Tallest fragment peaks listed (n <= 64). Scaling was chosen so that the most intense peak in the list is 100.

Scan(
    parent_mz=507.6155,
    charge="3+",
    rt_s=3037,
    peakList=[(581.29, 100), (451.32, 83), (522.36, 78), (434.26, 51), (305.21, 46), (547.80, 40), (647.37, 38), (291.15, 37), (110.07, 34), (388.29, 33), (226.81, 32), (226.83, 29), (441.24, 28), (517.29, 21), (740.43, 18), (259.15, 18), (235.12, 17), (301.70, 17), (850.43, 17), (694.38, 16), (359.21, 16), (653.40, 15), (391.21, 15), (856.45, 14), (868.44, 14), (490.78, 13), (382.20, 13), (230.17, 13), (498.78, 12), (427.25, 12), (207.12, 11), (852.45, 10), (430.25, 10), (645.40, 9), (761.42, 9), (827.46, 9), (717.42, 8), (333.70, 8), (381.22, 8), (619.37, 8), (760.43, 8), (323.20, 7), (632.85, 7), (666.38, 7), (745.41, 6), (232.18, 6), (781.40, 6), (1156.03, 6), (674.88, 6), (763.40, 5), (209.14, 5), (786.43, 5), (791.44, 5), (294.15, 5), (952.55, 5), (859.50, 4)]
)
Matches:
#1 (tmtpro)-EM(ox)ISSMAK(tmtpro) | 0.99
Formula: C52[13C]14H115N11[15N]4O20S2
Calculated monoisotopic mass: 1519.8235 Da
Precursor neutral mass: 1519.825 Da
Residues whose order the peaks leave open: none
Matched peaks: {"305.21": "cleaved tag", "434.26": "b1", "451.32": "y1", "517.29": "b2-CH4SO", "522.36": "y2", "581.29": "b2", "653.40": "y3", "666.38": "a3", "694.38": "b3", "740.43": "y4", "763.40": "b4-H2O", "781.40": "b4", "827.46": "y5", "850.43": "b5-H2O", "868.44": "b5"}

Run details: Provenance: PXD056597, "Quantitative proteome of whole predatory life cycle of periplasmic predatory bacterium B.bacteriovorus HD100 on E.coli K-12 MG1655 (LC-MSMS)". Sample: Bdellovibrio bacteriovorus HD100. The sample: strain: HD100 and K-12 MG1655; material: cell pellet; genotype: wild type; medium: Ca/HEPES buffer. Proteolytic enzyme: trypsin. MS instrument: Orbitrap Fusion Lumos.